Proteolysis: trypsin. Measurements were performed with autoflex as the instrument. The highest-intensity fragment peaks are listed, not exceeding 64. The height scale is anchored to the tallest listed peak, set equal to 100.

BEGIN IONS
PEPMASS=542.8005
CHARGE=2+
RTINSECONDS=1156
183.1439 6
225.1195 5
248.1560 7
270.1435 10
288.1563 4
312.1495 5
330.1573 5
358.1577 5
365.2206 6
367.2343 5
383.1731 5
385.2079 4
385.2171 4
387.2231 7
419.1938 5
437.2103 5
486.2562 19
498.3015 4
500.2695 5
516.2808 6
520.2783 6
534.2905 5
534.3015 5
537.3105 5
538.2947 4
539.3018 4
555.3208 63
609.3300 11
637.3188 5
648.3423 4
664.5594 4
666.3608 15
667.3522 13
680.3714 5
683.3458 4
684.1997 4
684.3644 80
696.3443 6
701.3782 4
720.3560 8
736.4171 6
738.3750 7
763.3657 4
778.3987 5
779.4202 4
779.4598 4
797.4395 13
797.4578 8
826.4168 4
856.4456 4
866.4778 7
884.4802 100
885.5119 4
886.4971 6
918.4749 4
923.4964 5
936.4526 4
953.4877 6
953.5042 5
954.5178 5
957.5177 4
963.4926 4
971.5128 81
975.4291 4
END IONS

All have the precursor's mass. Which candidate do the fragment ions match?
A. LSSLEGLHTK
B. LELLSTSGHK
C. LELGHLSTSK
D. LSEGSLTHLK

LSSLEGLHTK, choice A.

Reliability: near certain
Annotated peaks: [(884.4802, "y8"), (971.5128, "y9"), (684.3644, "y6"), (555.3208, "y5"), (486.2562, "y9 2+"), (666.3608, "y6-H2O"), (270.1435, "b3-H2O"), (797.4578, "y7"), (866.4778, "y8-H2O"), (248.1560, "y2"), (437.2103, "int EGLH"), (537.3105, "y5-H2O"), (953.5042, "y9-H2O"), (534.2905, "parent-NH3 2+"), (385.2171, "y3"), (538.2947, "y5-NH3"), (498.3015, "y4"), (288.1563, "b3")]